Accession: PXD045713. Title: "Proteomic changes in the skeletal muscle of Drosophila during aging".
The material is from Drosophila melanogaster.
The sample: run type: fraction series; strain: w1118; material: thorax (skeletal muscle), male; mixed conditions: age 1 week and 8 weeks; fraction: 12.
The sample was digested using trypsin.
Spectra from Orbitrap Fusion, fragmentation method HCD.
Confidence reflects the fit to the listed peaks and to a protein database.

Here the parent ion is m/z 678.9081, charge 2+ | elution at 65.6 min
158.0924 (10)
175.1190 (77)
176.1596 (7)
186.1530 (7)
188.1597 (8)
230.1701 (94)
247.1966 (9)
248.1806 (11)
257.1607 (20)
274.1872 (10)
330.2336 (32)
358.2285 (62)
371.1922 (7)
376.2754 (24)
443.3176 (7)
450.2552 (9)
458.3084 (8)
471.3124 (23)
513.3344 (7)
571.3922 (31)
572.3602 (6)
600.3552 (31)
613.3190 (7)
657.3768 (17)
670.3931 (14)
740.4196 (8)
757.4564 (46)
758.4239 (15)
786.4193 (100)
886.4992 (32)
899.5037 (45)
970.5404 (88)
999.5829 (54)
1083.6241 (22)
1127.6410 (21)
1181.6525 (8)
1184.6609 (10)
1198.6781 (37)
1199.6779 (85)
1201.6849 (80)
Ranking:
1. (+229.16)-QLEGEIAIVR | 0.99
Elemental formula: C57[13C]4H106N15[15N]O18; Calculated mass: 1355.7976 Da; Error: +3.0 ppm; Bonds covered: 9 of 9; From protein: 2-oxoglutarate dehydrogenase, mitochondrial (Ogdh1, A8JNU6); Residues: 912-921; Taxon: Drosophila melanogaster; Neutral mass: 1355.802 Da; Stretches of unproven order: none
Explained peaks: {"158.0924": "y1-NH3", "175.1190": "y1", "230.1701": "tag ion", "257.1607": "y2-NH3", "274.1872": "y2", "330.2336": "a1", "358.2285": "b1", "371.1922": "GEIA internal", "443.3176": "a2", "458.3084": "y4", "471.3124": "b2", "571.3922": "y5", "572.3602": "a3", "600.3552": "b3", "657.3768": "b4", "670.3931": "precursor-NH3(2+)", "757.4564": "y7", "758.4239": "a5", "786.4193": "b5", "886.4992": "y8", "899.5037": "b6", "970.5404": "b7", "999.5829": "y9", "1083.6241": "b8"}